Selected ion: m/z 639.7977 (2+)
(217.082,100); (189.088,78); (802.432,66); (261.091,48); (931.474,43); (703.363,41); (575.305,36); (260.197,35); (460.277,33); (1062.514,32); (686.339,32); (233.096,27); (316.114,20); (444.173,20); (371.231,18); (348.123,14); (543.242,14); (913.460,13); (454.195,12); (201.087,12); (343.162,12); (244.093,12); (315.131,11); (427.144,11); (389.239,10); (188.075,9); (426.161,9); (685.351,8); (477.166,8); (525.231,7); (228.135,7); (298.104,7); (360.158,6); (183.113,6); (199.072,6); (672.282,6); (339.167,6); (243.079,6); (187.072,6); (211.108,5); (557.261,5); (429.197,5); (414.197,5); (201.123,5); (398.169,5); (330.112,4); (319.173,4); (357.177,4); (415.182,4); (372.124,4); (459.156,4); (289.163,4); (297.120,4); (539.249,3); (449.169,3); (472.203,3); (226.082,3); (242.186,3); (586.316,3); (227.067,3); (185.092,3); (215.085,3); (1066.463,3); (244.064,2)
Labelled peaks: 260.197 (y(2) +LK); 389.239 (y(3) +E); 460.277 (y(4) +A); 575.305 (y(5) +D); 703.363 (y(6) +Q); 802.432 (y(7) +V); 931.474 (y(8) +E); 1062.514 (y(9) +M); 217.082 (b(2) +SE); 348.123 (b(3) +M); 477.166 (b(4) +E); 242.186 (y(2)-H2O); 371.231 (y(3)-H2O); 685.351 (y(6)-H2O); 686.339 (y(6)-NH3); 913.460 (y(8)-H2O); 199.072 (b(2)-H2O); 330.112 (b(3)-H2O); 459.156 (b(4)-H2O); 189.088 (a(2)); 449.169 (a(4)); 187.072 (int. DA); 201.087 (int. AE); 228.135 (int. VQ); 233.096 (int. EM-CO); 243.079 (int. EM-H2O); 244.093 (int. QD); 261.091 (int. EM); 298.104 (int. DAE-H2O); 315.131 (int. QDA); 316.114 (int. DAE); 339.167 (int. EVQ-H2O); 343.162 (int. VQD); 357.177 (int. EVQ); 360.158 (int. MEV); 414.197 (int. VQDA); 429.197 (int. DAEL); 444.173 (int. QDAE); 472.203 (int. EVQD)
Leading candidate: SEMEVQDAELK [99%]
Mods: none; Molecular formula: C52H87N13O22S; Precursor error: -0.1 ppm; Intensity explained: 85%; Protein's organism: Homo sapiens; Neutral mass: 1277.581 Da

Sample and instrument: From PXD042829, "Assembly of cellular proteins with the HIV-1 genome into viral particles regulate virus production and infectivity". Origin (species): Homo sapiens. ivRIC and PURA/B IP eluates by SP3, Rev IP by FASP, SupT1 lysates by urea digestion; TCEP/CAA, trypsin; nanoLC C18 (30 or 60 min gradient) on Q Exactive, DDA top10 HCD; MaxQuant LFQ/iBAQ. Experimental condition: strain: SupT1; material: whole-cell lysate; dataset: whole-cell proteome. Digested with trypsin. Acquisition instrument: Q Exactive. Charge deconvolution was applied to those fragments whose charge was readable.